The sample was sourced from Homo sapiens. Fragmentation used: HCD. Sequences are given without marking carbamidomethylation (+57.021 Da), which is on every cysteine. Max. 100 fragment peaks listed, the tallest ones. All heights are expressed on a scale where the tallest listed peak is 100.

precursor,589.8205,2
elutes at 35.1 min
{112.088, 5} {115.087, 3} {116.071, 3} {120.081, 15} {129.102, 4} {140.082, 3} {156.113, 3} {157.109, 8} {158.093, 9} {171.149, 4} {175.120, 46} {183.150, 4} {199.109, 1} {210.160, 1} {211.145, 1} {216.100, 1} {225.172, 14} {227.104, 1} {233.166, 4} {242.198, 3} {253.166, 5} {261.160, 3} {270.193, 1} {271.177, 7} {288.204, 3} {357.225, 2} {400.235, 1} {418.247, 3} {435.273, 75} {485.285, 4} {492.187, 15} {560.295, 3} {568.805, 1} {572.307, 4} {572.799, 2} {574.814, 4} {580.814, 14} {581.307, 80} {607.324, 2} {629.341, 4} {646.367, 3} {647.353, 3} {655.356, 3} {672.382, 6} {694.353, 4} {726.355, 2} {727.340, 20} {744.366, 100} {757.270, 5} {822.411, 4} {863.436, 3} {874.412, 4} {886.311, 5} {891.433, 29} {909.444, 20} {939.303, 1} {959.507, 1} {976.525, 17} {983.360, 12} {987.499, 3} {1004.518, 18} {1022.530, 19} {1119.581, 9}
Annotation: 175.120 y1; 288.204 y2; 435.273 y3; 607.324 y5; 694.353 y6; 822.411 y7; 909.444 y8; 1022.530 y9; 270.193 b2; 357.225 b3; 485.285 b4; 629.341 b6; 744.366 b7; 891.433 b8; 1004.518 b9; 157.109 y1-H2O; 158.093 y1-NH3; 271.177 y2-NH3; 418.247 y3-NH3; 253.166 b2-NH3; 726.355 b7-H2O; 727.340 b7-NH3; 874.412 b8-NH3; 987.499 b9-NH3; 242.198 a2; 863.436 a8; 976.525 a9; 580.814 parent-H2O++; 581.307 parent-NH3++; 216.100 internal SQ; 233.166 internal FL-CO; 261.160 internal FL; 112.088 imm(R-NH3); 120.081 imm(F)
Top hit: RISQSGDFLR (0.99)
Modified residues: none; Precursor error: +5.2 ppm; Intensity explained: 82%; Measured neutral mass: 1177.626 Da